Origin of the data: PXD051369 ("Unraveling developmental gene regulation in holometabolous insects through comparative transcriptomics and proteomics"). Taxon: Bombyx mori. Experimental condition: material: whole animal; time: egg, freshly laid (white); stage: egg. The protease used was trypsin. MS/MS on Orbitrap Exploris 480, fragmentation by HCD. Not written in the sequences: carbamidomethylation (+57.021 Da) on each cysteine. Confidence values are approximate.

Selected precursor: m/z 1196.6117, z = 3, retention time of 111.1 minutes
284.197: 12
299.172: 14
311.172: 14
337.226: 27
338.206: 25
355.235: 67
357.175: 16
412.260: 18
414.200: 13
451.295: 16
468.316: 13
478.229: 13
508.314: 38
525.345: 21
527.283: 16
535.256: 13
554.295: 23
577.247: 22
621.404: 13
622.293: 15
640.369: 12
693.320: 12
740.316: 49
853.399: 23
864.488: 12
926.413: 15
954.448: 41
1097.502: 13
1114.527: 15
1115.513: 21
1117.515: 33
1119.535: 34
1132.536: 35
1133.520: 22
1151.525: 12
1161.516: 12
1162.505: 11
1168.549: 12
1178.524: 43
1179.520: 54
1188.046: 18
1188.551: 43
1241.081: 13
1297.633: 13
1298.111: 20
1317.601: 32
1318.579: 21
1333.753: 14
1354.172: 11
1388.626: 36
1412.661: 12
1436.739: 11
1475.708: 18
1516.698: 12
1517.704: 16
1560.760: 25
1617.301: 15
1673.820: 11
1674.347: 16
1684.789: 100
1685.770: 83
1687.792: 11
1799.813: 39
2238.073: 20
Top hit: QILLGIQDLLNEPNVKDPAQAEAYTIYCQNR
How sure: 99%
PTMs: only the fixed ones | Monoisotopic mass: 3586.8090 Da | Share of listed intensity explained: 64% | Bond coverage: 20 of 30 | Neutral mass: 3586.813 Da | Order not fixed by the main ion series: Q1-I2, Q7-D8, N11-E12, P13-K16, P18-A19, C28-R31
Matched peaks: 284.20 [LLG internal]; 299.17 [GIQ internal]; 311.17 [PNV internal]; 337.23 [b3-H2O]; 338.21 [b3-NH3]; 355.24 [b3]; 357.18 [IQD internal]; 412.26 [LGIQ internal]; 414.20 [GIQD internal]; 451.30 [b4-NH3]; 468.32 [b4]; 508.31 [b5-NH3]; 525.35 [b5]; 554.30 [PNVKD internal]; 577.25 [y4]; 621.40 [b6-NH3]; 740.32 [y5]; 853.40 [y6]; 864.49 [b8-NH3]; 954.45 [y7]; 1117.52 [y8]; 1119.54 [y19++]; 1188.55 [y9]; 1241.08 [y21++]; 1297.63 [y22++]; 1317.60 [y10]; 1333.75 [b12-NH3]; 1354.17 [y23++]; 1388.63 [y11]; 1475.71 [y25++]; 1516.70 [y12]; 1517.70 [y12 isotope]; 1560.76 [y27++]; 1617.30 [y28++]; 1673.82 [y29++]; 1684.79 [y14]; 1799.81 [y15]; 2238.07 [y19]